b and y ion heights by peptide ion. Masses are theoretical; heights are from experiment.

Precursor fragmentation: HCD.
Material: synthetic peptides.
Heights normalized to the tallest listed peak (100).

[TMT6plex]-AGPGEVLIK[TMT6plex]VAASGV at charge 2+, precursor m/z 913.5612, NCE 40
175.108|2 = y2; 262.140|2 = y3; 301.207|68 = b1
358.229|41 = b2; 455.282|2 = b3; 512.303|9 = b4
641.346|61 = b5; 662.424|100 = b9++; 686.424|3 = y12++
711.958|49 = b10++; 740.414|51 = b6; 747.476|54 = b11++
782.995|22 = b12++; 826.511|14 = b13++; 853.498|59 = b7
855.022|7 = b14++; 860.540|26 = y7; 966.582|39 = b8
973.624|10 = y8; 1086.708|11 = y9; 1185.777|5 = y10
1468.894|4 = y13; 1525.915|3 = y14

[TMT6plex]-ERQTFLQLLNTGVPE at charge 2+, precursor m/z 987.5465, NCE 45
148.060|4 = y1; 245.113|92 = y2; 359.213|8 = b1
515.314|7 = b2; 566.819|100 = b7++; 623.361|20 = b8++
643.372|1 = b3; 679.903|4 = b9++; 736.925|4 = b10++
744.420|2 = b4; 891.489|5 = b5; 1004.573|10 = b6
1132.631|11 = b7; 1245.715|2 = b8

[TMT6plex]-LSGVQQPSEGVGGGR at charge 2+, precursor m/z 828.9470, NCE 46
175.119|45 = y1; 232.140|9 = y2; 289.162|9 = y3
343.254|62 = b1; 346.183|24 = y4; 430.286|47 = b2
445.252|8 = y5; 487.308|100 = b3; 502.273|64 = y6
586.376|65 = b4; 631.316|10 = y7; 714.435|44 = b5
718.348|6 = y8; 815.401|32 = y9; 842.493|19 = b6
943.459|4 = y10; 1071.518|5 = y11; 1227.608|4 = y13
1314.640|7 = y14

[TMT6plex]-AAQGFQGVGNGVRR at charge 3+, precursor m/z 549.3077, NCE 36
166.114|3 = y2++; 175.119|73 = y1; 244.159|5 = y4++
301.180|2 = y5++; 301.207|11 = b1; 329.691|7 = y6++
331.220|5 = y2; 372.244|15 = b2; 379.225|5 = y7++
407.736|13 = y8++; 471.765|8 = y9++; 487.310|10 = y4
500.303|29 = b3; 545.299|15 = y10++; 557.324|100 = b4
573.810|9 = y11++; 601.353|10 = y5; 637.839|11 = y12++
658.374|35 = y6; 673.358|26 = y13++; 704.393|55 = b5
736.402|39 = b13++; 757.443|5 = y7; 814.464|15 = y8
832.451|14 = b6; 889.473|35 = b7; 942.523|5 = y9
988.541|5 = b8

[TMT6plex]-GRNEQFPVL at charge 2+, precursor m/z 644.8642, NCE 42
132.102|4 = y1; 231.170|15 = y2; 287.192|3 = b1
328.223|24 = y3; 343.693|86 = b4++; 407.722|100 = b5++
443.293|6 = b2; 475.292|4 = y4; 481.256|53 = b6++
529.783|67 = b7++; 557.336|6 = b3; 579.317|8 = b8++
686.378|26 = b4; 814.437|27 = b5; 961.505|15 = b6

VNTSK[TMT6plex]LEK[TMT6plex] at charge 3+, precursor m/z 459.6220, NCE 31
214.119|20 = b2; 309.705|2 = y3++; 315.166|6 = b3
376.276|48 = y1; 488.334|31 = y4++; 505.318|39 = y2
531.850|52 = y5++; 582.374|100 = y6++; 618.402|33 = y3
639.395|44 = y7++

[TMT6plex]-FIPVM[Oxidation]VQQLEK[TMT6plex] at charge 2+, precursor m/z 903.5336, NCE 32
376.276|20 = y1; 377.239|69 = b1; 490.323|100 = b2
505.318|12 = y2; 587.375|2 = b3; 618.402|10 = y3
658.876|4 = y9++; 686.444|10 = b4; 715.418|2 = y10++
746.461|10 = y4; 833.479|4 = b5; 874.520|12 = y5
932.548|2 = b6; 973.588|8 = y6; 1060.606|2 = b7
1120.623|4 = y7; 1301.749|2 = b9; 1316.745|29 = y9
1429.829|4 = y10

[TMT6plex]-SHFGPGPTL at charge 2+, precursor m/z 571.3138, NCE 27
132.102|1 = y1; 233.150|4 = y2; 317.202|5 = b1
329.679|23 = b4++; 330.202|49 = y3; 378.206|6 = b5++
387.224|8 = y4; 406.716|69 = b6++; 454.261|47 = b2
455.243|15 = b7++; 484.277|71 = y5; 505.766|100 = b8++
541.298|38 = y6; 601.330|55 = b3; 658.351|95 = b4
688.366|16 = y7; 755.404|4 = b5; 812.425|48 = b6

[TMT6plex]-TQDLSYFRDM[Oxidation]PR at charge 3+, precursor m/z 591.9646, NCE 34
175.119|17 = y1; 272.172|15 = y2; 331.218|7 = b1
419.207|15 = y3; 459.276|10 = b2; 534.234|5 = y4
574.303|100 = b3; 600.795|34 = y9++; 620.830|5 = b8++
678.343|51 = b9++; 687.387|10 = b4; 690.335|2 = y5
751.861|5 = b10++; 774.419|12 = b5; 937.483|2 = b6

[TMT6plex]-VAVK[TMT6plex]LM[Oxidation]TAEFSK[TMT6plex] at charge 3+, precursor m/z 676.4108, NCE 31
329.239|100 = b1; 376.276|50 = y1; 463.308|50 = y2
485.347|100 = b5++; 558.864|50 = b6++; 609.388|50 = b7++
610.376|100 = y3; 644.907|100 = b8++; 709.428|50 = b9++
739.419|50 = y4; 810.456|50 = y5; 849.997|100 = y11++

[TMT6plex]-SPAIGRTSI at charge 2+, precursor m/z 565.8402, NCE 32
132.102|4 = y1; 219.134|17 = y2; 317.202|100 = b1
320.182|6 = y3; 406.253|21 = b6++; 407.743|2 = y8++
456.777|12 = b7++; 485.292|16 = b3; 500.293|18 = b8++
533.304|4 = y5; 598.376|12 = b4; 646.388|1 = y6
655.398|3 = b5; 717.425|1 = y7; 814.478|30 = y8

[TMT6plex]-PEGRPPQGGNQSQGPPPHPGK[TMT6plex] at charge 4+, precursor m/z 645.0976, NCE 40
265.679|5 = y3++; 334.208|3 = y4++; 335.198|2 = b4++
376.276|18 = y1; 382.734|1 = y5++; 431.261|9 = y6++
433.297|20 = y2; 456.266|5 = b2; 479.787|5 = y7++
496.280|4 = b7++; 524.790|2 = b8++; 530.350|100 = y3
553.301|3 = b9++; 610.323|19 = b10++; 667.409|9 = y4
669.388|2 = b4; 674.352|26 = b11++; 683.347|3 = b18+++
717.868|22 = b12++; 736.894|2 = y12++; 764.462|14 = y5
781.897|16 = b13++; 810.408|82 = b14++; 858.934|4 = b15++
861.514|8 = y6; 1015.589|2 = y8; 1434.729|1 = b12